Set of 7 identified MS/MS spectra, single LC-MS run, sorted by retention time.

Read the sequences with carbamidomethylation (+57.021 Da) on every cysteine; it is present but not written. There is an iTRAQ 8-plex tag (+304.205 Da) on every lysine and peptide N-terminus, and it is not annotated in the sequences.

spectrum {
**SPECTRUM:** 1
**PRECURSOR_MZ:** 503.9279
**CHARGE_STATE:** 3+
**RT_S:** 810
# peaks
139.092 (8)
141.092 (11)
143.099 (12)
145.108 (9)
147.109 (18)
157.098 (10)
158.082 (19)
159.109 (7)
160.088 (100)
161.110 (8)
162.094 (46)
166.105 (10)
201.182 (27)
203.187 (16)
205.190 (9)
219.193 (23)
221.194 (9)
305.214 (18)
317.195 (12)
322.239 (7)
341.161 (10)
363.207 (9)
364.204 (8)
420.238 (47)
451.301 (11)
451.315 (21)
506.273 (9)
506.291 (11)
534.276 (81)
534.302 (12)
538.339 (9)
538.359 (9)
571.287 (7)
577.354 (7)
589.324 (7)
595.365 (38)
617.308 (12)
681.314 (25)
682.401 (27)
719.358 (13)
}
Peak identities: y1 +K = 451.315, y2 +S = 538.339, y3 +G = 595.365, y4 +S = 682.401, b1 +D = 420.238, b2 +N = 534.276, b3 +M(+15.99) = 681.314, y3-H2O = 577.354, a2 = 506.291
Rank 1: DNM(+15.99)FSGSK, probability 99%

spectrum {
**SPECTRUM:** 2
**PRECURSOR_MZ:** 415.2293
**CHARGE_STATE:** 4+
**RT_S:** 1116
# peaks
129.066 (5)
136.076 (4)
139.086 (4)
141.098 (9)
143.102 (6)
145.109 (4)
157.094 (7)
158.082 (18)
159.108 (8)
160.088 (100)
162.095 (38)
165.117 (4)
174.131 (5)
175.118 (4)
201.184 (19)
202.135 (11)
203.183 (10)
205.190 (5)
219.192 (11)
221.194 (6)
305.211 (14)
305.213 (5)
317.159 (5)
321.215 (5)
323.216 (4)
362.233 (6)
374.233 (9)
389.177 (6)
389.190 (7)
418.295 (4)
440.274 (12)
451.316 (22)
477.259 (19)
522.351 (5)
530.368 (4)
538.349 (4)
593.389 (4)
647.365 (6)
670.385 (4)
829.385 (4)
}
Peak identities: y1 +K = 451.316, b1 +G = 362.233, b2 +D = 477.259, b4 +LG = 647.365, tag ion = 305.213
Rank 1: GDLGASSPSMK, probability 90%

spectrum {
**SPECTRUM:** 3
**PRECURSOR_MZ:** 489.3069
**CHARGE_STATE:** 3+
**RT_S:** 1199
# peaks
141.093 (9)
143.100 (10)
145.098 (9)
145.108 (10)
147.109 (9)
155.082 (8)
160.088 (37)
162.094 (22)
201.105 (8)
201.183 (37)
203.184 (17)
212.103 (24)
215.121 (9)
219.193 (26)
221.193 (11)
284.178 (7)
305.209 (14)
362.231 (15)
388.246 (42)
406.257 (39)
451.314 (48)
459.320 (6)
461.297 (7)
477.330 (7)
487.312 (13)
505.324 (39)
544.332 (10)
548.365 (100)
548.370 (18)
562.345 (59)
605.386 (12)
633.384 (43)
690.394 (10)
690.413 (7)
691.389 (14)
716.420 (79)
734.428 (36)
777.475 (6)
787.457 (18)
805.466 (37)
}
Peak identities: y1 +K = 451.314, y2 +P = 548.370, b1 +T = 406.257, b2 +V = 505.324, b3 +G = 562.345, b4 +A = 633.384, b5 +T = 734.428, b6 +A = 805.466, b2-H2O = 487.312, b3-H2O = 544.332, b5-H2O = 716.420, b6-H2O = 787.457, a2 = 477.330, a4 = 605.386, a6 = 777.475, tag ion = 305.209
Rank 1: TVGATALPK, probability 99%

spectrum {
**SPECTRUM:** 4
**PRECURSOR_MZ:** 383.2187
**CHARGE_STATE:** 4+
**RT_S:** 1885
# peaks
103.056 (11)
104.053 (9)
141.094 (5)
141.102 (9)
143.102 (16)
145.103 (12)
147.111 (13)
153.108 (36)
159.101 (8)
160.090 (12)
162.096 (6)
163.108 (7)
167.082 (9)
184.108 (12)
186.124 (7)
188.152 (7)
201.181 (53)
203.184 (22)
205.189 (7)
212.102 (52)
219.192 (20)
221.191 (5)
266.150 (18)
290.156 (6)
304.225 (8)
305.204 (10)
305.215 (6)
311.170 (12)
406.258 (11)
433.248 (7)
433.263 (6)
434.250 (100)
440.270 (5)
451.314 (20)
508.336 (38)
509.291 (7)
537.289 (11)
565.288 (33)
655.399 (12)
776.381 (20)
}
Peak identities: y1 +K = 451.314, y2 +G = 508.336, y3 +F = 655.399, b1 +E = 434.250, b2 +M = 565.288, b4 +PN = 776.381, a1 = 406.258, a2 = 537.289, internal PNV = 311.170, M immonium = 104.053
Rank 1: EMPNVFGK, probability 99%

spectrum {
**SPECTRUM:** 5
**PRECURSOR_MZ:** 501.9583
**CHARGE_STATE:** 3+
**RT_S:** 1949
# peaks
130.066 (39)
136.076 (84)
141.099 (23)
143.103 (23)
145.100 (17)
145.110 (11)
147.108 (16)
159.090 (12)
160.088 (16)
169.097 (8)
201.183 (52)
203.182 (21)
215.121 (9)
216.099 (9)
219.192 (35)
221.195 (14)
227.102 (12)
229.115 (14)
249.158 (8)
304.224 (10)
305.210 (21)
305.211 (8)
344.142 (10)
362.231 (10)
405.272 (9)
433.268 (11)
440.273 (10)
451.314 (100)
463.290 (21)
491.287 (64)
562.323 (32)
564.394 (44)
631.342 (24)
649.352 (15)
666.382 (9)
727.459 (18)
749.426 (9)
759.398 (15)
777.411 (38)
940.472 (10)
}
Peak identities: y1 +K = 451.314, y2 +L = 564.394, y3 +Y = 727.459, b1 +W = 491.287, b2 +A = 562.323, b3 +S = 649.352, b4 +Q = 777.411, b5 +Y = 940.472, b3-H2O = 631.342, b4-H2O = 759.398, a1 = 463.290, Y immonium = 136.076, W immonium = 159.090, tag ion = 305.210
Rank 1: WASQYLK, probability 99%

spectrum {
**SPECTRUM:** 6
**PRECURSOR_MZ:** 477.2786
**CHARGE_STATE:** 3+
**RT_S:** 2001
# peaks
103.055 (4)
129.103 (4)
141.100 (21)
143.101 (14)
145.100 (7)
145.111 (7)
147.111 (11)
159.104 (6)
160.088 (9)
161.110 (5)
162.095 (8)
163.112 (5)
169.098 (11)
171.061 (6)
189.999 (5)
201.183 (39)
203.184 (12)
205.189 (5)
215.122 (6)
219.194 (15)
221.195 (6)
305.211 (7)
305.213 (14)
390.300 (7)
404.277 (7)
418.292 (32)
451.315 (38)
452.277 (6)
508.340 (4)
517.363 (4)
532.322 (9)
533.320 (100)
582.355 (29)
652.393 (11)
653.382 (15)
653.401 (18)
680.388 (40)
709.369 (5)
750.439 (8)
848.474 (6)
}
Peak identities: y1 +K = 451.315, y2 +M = 582.355, y4 +PA = 750.439, b1 +L = 418.292, b2 +D = 533.320, b3 +F = 680.388, b5 +PA = 848.474, a1 = 390.300, a3 = 652.393, tag ion = 305.211
Rank 1: LDFPAMK, probability 99%

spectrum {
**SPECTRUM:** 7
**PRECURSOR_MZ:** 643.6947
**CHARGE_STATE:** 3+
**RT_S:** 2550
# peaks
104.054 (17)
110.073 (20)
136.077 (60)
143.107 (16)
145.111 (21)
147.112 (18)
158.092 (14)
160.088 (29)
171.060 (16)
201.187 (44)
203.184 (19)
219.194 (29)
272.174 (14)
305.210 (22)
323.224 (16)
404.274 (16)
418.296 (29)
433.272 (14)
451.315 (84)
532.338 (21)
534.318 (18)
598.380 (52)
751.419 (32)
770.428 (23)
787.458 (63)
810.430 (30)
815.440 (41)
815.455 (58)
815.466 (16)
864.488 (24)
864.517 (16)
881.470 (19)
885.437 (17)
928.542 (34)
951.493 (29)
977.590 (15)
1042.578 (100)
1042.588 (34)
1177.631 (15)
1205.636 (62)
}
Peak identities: y2 +PR = 272.174, y6 = 751.419, y7 +L = 864.517, y8 +I = 977.590, b1 +Q = 433.272, b2 +T = 534.318, b4 +FE = 810.430, b5 +A = 881.470, y1-NH3 = 158.092, H immonium = 110.073, tag ion = 305.210
Rank 1: QTFEAAILTQLHPR, probability 99%

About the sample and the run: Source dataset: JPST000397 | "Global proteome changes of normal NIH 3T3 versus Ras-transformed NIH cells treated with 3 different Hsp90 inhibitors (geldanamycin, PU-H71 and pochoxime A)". Sample from Mus musculus. Sample details: material: cultured fibroblast cells; time: 24 h treatment; medium: DMEM with 10% fetal bovine serum; mixed in run: normal NIH-3T3 and Ras-transformed NIH-3T3 cells treated with vehicle (DMSO), geldanamycin, PU-H71 or pochoxime A. Enzymatic digestion was performed using trypsin. Mass spectrometer: TripleTOF 5600.